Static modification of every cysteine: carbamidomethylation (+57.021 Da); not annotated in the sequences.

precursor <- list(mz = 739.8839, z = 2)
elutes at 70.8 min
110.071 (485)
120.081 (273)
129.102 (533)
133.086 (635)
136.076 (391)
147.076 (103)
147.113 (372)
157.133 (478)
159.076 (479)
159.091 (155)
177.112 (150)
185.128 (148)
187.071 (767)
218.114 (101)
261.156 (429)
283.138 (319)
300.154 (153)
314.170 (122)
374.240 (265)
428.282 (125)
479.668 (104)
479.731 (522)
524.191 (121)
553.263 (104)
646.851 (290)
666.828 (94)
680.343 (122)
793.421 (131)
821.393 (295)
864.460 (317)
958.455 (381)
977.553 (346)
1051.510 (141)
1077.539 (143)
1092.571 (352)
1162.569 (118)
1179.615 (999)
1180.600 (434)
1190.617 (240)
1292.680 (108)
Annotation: no assignments
Peptide matches: no confident match
Observed mass: 1477.753 Da

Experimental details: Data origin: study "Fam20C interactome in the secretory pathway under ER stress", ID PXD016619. The sample was sourced from Homo sapiens. The protease here was trypsin. Which instrument and fragmentation? Q Exactive and HCD.